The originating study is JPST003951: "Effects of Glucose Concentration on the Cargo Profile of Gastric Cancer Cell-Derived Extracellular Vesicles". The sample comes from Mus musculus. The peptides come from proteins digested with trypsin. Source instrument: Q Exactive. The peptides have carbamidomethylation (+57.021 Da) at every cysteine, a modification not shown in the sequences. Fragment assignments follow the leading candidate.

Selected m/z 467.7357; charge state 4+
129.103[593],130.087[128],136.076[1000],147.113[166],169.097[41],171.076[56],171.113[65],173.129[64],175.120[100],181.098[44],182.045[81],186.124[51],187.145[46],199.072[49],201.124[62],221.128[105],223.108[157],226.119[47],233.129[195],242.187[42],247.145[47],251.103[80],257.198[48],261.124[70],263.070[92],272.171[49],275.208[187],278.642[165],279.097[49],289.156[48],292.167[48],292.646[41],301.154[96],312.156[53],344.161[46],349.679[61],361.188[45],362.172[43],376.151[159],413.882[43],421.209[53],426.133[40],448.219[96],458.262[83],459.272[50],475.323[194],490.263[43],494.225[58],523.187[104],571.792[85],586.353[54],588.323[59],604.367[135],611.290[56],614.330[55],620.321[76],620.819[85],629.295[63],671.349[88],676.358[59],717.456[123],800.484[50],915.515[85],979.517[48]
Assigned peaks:
- 147.113: y1+ +K
- 275.208: y2+ +K
- 475.323: y4+ +SI
- 604.367: y5+ +E
- 717.456: y6+ +L
- 979.517: y8+ +DM[Oxidation]
- 490.263: y8++
- 571.792: y9++ +Y
- 620.321: y10++ +P
- 413.882: y10+++
- 292.167: b2+ +YK
- 629.295: b5+ +SYS
- 129.103: y1-H2O+
- 130.087: y1-NH3+
- 257.198: y2-H2O+
- 586.353: y5-H2O+
- 915.515: y8-CH4SO+
- 458.262: y8-CH4SO++
- 588.323: y10-CH4SO++
- 361.188: b3-H2O+
- 362.172: b3-NH3+
- 181.098: b3-H2O++
- 611.290: b5-H2O+
- 173.129: int SI-CO
- 201.124: int SI
- 223.108: int SY-CO
- 233.129: int PY-CO
- 242.187: int IK
- 251.103: int SY
- 261.124: int PY
- 263.070: int DM[Oxidation]
- 279.097: int YD
- 376.151: int PYD
- 426.133: int YDM[Oxidation]
- 523.187: int PYDM[Oxidation]
- 136.076: immonium Y
- 620.819: y10++ isotope
Rank 1: YKSYSPYDM[Oxidation]LESIKK
Confidence: 0.99
Modified residues: oxidation on M9
Calculated mass: 1866.9074 Da
Precursor mass error: +3.4 ppm
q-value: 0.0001
Protein's organism: Mus musculus
Order not fixed by the main ion series: Y1-K2, S3-S5, D8-M9, S12-I13